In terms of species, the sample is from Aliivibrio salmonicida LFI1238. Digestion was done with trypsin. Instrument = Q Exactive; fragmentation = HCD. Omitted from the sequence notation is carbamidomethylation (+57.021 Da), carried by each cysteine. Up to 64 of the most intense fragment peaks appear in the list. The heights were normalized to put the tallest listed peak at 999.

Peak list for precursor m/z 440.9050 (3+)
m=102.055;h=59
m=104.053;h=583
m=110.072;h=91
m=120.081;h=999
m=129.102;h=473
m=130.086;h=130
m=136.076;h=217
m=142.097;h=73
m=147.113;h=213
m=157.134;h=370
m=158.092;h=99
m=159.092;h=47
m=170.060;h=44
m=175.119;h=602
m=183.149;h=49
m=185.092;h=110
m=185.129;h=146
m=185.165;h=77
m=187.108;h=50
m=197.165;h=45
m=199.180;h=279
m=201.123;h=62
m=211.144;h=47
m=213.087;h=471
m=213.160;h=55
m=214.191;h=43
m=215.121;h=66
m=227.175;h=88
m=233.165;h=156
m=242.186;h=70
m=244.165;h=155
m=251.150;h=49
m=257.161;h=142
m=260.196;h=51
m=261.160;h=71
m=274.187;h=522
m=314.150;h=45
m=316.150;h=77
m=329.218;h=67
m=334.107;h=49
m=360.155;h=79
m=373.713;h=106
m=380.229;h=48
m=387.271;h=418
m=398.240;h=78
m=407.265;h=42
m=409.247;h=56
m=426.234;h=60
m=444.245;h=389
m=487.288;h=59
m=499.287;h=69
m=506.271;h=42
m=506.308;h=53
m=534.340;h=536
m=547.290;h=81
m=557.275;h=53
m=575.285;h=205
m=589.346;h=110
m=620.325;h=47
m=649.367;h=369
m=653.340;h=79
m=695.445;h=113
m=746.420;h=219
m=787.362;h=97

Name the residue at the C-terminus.
Arginine, symbol R.

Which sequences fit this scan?
KLSDMPDFIVR
Estimated confidence: 99%

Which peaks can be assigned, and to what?
imm F (120.081), y1+ (175.119), imm M (104.053), y4+ (534.340), y2+ (274.187), PD internal (213.087), y3+ (387.271), b4+ (444.245), y5+ (649.367), y6+ (746.420), b5+ (575.285), FI-CO internal (233.165), y2-NH3+ (257.161), PD-CO internal (185.092), y6++ (373.713), y1-NH3+ (158.092), b7+ (787.362), a5+ (547.290), PDF internal (360.155), IV-CO internal (185.165), LSD internal (316.150), FI internal (261.160), b2+ (242.186), b3+ (329.218), LS internal (201.123), b4-H2O+ (426.234), IV internal (213.160), b5-H2O+ (557.275), SDM internal (334.107), a2+ (214.191)

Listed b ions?
b2, b3, b4, b5 and b7.

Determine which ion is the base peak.
m/z 120.081 is imm F: the immonium ion of phenylalanine.